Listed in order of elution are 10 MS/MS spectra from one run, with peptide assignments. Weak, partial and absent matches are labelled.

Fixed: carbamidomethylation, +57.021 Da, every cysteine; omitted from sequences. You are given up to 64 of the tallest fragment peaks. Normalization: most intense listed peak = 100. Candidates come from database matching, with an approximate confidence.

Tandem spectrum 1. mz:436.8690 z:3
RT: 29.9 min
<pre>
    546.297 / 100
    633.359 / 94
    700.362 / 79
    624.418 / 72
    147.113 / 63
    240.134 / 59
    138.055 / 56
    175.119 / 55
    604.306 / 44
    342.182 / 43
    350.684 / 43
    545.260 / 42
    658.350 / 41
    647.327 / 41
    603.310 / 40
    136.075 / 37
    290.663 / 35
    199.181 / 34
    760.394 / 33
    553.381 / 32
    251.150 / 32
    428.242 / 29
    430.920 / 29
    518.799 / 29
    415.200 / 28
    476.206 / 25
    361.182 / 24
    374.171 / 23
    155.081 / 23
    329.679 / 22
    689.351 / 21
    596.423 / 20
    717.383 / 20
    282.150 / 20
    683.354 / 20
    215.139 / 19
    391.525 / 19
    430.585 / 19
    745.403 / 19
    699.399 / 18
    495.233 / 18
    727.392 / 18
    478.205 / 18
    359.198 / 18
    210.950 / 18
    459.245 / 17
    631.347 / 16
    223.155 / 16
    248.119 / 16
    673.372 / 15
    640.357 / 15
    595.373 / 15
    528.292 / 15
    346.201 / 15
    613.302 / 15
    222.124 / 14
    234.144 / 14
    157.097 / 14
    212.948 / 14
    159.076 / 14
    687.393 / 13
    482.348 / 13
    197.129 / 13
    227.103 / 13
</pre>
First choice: unknown
Observed mass: 1307.585 Da
Part of the spectrum fits: RVLIAAHGNSLR, 3+, precursor 436.26. Ions: y1 175.119, b4 482.348, y5 546.297, b5 553.381, b6 624.418, y6 683.354

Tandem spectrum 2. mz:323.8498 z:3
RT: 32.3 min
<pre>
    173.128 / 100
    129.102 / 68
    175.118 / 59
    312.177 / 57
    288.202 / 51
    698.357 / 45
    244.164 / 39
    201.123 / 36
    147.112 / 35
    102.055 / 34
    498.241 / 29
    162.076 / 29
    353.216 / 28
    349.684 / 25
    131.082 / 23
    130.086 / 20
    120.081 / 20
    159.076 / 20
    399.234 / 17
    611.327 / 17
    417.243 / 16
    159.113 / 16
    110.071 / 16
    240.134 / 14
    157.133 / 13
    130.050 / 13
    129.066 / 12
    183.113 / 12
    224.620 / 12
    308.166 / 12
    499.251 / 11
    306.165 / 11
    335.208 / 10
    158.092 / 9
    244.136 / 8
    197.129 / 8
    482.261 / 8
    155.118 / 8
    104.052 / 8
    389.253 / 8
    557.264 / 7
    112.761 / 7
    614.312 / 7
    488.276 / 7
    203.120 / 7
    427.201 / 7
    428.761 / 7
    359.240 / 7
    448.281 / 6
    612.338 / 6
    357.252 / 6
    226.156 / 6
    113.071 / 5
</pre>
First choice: [Gln->pyro-Glu]-QKLEEALR
Chance of being right: 85%
Observed mass: 968.528 Da; Residues whose order the peaks leave open: Q1-K2
Fragment matches:
- 175.118: y1
- 288.202: y2
- 102.055: imm. E
- 353.216: b3
- 240.134: b2
- 335.208: b3-H2O
- 158.092: y1-NH3
- 482.261: b4
- 488.276: y4
- 359.240: y3

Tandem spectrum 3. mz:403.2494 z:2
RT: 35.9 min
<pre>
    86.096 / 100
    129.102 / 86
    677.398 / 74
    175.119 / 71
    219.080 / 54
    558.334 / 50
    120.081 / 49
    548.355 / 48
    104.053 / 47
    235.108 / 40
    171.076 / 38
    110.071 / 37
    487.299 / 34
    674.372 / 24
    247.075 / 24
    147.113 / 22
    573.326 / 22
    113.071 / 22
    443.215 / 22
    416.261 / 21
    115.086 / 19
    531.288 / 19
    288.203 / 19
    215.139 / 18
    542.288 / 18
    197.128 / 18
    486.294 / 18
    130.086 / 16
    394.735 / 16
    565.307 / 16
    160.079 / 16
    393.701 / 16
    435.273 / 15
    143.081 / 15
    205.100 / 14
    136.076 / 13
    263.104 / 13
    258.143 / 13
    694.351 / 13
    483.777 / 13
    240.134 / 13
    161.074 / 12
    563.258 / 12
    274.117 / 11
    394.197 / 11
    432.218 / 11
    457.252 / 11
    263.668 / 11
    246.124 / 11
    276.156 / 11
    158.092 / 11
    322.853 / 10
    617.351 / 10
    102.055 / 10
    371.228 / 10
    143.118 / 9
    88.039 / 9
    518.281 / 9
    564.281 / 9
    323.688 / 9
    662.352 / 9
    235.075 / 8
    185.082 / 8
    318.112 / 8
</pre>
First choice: none found
Observed mass: 804.484 Da

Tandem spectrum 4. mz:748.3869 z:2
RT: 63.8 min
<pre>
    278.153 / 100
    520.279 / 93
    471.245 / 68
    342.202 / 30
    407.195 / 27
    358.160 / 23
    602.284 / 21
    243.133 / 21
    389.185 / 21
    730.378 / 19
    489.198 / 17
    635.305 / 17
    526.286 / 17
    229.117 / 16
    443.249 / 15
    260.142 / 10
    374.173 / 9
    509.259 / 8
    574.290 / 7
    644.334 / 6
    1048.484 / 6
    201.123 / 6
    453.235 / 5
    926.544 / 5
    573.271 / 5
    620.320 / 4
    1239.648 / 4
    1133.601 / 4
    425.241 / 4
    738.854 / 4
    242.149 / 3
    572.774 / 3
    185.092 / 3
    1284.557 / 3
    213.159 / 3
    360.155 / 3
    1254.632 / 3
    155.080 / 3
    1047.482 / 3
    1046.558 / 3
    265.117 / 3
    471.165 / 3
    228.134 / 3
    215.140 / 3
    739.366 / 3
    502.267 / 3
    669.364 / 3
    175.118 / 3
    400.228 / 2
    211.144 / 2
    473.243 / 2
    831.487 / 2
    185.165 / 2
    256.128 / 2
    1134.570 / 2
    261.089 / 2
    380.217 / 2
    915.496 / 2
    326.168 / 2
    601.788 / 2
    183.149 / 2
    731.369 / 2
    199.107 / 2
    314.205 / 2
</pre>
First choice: no peptide assigned
Observed mass: 1494.759 Da

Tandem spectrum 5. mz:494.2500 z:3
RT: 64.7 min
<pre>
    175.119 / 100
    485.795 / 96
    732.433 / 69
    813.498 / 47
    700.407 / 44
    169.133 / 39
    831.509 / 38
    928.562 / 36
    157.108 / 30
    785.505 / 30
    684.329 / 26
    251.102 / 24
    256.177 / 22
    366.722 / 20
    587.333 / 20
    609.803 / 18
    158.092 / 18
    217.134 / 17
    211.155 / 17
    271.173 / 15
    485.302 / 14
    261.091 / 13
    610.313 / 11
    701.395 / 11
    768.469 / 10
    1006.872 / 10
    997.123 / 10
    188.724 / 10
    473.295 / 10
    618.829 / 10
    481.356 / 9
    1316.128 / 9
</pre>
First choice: unknown
Observed mass: 1479.728 Da

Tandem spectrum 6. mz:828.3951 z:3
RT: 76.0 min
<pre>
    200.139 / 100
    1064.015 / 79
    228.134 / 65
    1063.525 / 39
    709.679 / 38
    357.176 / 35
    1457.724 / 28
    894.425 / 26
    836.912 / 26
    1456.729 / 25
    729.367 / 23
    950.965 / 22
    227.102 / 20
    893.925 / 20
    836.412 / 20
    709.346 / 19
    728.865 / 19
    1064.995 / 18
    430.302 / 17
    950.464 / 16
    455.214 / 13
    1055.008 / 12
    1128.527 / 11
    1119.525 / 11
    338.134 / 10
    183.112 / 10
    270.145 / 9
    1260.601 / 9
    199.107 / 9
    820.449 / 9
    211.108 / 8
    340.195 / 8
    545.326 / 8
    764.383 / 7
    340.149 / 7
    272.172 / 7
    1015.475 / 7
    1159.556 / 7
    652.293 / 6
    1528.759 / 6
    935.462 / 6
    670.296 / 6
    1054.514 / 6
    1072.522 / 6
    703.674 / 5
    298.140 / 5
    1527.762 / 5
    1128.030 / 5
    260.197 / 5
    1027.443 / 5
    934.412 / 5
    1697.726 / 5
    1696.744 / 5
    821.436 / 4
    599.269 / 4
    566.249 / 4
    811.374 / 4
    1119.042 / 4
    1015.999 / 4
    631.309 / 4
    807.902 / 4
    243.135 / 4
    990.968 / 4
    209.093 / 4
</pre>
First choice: none found
Observed mass: 2482.163 Da

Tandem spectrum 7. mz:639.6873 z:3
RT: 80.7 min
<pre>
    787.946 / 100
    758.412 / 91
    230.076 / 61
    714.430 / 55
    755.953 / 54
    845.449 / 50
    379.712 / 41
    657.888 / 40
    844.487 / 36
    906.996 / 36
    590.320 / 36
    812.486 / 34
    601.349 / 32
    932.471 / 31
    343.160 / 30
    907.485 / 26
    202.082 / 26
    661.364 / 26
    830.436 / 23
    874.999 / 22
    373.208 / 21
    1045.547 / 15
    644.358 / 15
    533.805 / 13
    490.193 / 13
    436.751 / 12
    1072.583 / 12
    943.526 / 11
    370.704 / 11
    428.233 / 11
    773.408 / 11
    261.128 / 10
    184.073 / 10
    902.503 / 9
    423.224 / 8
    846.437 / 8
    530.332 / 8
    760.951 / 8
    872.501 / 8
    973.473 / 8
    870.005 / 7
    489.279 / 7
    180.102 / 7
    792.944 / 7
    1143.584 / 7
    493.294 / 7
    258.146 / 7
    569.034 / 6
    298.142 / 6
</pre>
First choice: no reliable match
Observed mass: 1916.040 Da
Part of the spectrum fits: KPYVLNDLEAEASLPEK, 3+, precursor 639.34. Ions: y3 373.208, y6 644.358, y7 773.408, b7 830.436, b8 943.526

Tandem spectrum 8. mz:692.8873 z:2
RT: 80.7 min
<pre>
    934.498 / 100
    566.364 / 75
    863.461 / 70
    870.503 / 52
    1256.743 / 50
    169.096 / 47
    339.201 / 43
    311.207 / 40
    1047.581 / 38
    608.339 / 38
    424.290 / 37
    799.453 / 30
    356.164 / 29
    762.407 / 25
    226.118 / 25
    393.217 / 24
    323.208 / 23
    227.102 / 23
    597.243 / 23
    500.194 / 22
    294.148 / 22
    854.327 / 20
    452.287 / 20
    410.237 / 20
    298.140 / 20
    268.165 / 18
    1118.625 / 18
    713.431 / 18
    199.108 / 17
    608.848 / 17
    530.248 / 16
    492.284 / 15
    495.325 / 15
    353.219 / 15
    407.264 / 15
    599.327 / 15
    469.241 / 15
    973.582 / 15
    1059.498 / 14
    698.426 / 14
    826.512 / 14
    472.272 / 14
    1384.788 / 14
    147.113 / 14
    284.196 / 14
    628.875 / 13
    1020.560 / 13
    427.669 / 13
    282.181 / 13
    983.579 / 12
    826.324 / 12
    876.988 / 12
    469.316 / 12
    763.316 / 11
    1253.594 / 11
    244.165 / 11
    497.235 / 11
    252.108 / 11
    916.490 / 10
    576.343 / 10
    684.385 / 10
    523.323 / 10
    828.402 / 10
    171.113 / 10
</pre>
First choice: no peptide assigned
Observed mass: 1383.760 Da
Part of the spectrum fits: LGPALATGNVVVM[Oxidation]K, 2+, precursor 693.39. Ions: y1 147.113, b2 171.113, b3 268.165, y2 294.148, b4 339.201, y3 393.217, b5 452.287, y4 492.284, b6 523.323, y8 863.461, y9 934.498, y10 1047.581, y11 1118.625

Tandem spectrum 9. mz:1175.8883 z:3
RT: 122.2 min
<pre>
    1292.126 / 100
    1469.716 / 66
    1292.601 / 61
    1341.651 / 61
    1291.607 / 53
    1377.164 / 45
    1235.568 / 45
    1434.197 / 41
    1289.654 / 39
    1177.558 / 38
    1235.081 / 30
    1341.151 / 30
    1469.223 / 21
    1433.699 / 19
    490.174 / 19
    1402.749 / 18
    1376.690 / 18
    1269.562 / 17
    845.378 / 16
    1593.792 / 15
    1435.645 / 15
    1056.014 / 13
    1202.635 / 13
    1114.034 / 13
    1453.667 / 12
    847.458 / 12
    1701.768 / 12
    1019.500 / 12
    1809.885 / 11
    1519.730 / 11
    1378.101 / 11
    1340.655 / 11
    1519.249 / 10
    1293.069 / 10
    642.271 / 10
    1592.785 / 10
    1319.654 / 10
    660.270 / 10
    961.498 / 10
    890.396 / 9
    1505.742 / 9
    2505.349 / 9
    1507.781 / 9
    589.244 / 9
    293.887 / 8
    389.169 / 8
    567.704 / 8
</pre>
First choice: no peptide assigned
Observed mass: 3524.643 Da

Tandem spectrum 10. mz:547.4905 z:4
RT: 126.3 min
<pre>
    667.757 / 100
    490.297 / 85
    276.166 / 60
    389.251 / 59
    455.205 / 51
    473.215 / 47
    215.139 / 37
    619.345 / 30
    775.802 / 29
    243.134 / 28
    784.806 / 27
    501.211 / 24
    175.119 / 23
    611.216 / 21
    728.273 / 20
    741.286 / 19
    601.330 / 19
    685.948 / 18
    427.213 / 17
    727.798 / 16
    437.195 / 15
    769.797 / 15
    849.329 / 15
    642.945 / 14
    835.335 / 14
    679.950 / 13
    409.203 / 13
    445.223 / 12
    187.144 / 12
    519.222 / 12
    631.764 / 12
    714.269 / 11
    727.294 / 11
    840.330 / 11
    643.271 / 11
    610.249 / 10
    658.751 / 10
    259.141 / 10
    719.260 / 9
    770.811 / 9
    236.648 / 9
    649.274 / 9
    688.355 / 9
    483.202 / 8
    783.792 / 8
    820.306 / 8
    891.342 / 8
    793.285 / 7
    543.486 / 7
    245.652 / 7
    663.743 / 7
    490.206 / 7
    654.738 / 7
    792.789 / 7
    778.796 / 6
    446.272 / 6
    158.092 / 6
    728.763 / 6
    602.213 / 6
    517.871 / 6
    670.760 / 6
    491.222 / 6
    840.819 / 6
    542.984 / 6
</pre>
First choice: unidentified
Observed mass: 2185.933 Da

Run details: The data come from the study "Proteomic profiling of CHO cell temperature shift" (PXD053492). The sample comes from Cricetulus griseus. Protein digestion was performed with trypsin. Acquired on Orbitrap Eclipse with HCD.